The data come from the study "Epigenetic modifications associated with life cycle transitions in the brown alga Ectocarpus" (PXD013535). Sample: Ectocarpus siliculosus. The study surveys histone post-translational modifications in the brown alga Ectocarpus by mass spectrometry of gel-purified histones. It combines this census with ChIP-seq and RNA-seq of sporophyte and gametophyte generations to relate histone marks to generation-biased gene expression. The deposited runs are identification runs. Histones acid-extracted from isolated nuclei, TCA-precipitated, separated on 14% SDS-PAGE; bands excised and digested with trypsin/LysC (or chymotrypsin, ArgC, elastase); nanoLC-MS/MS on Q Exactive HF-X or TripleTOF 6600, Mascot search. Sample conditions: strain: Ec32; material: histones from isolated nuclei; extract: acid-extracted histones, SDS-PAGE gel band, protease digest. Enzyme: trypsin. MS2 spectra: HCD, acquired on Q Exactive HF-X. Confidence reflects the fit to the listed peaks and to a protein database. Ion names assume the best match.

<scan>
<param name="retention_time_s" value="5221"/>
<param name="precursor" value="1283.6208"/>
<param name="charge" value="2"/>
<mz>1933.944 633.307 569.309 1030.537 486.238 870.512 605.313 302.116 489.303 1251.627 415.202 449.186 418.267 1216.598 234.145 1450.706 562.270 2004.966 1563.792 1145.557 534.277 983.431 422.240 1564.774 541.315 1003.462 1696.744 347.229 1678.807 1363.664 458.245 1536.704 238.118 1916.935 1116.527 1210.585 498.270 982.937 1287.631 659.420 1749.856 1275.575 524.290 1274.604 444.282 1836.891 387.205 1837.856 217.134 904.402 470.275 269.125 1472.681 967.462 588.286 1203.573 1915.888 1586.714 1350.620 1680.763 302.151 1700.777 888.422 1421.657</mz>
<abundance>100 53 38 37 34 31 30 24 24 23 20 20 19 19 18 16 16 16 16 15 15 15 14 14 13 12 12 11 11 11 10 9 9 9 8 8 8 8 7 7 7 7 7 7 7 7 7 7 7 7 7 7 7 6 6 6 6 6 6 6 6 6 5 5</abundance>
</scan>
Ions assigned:
y2 +SK: 234.145
y3 +I: 347.229
y4 +A: 418.267
y5 +A: 489.303
y7 +GL: 659.420
y9 +PN: 870.512
y10 +C[Carbamidomethyl]: 1030.537
y11 +D: 1145.557
y12 +A: 1216.598
y13 +F: 1363.664
y14 +S: 1450.706
y15 +L: 1563.792
y16 +D: 1678.807
y17 +A: 1749.856
y18 +S: 1836.891
y19 +P: 1933.944
y19++: 967.462
y20 +A: 2004.966
b3 +FPG: 302.151
b4 +M[Oxidation]: 449.186
b5 +L: 562.270
b6 +A: 633.307
b9 +PSA: 888.422
b10 +D: 1003.462
b11 +L: 1116.527
b12 +S: 1203.573
b13 +F: 1350.620
b14 +A: 1421.657
b15 +D: 1536.704
b16 +C[Carbamidomethyl]: 1696.744
y19-H2O: 1915.888
y19-NH3: 1916.935
b5-CH4SO: 498.270
b6-CH4SO: 569.309
a2: 217.134
a5: 534.277
a6: 605.313
precursor-CH4SO++: 1251.627
precursor-H2O++: 1274.604
int. PNG: 269.125
int. PGM[Oxidation]: 302.116
int. PGM[Oxidation]L: 415.202
int. PGM[Oxidation]LA: 486.238
Peptide call: FPGM[Oxidation]LAPSADLSFADC[Carbamidomethyl]PNGLAAISK
Estimated confidence: 98%
Formula: C113H176N28O36S2; Calculated monoisotopic mass: 2565.2243 Da; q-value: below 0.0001; Protein match: Light harvesting complex protein (LHCP24, D7FIR0); Organism: Ectocarpus siliculosus; Observed mass: 2565.227 Da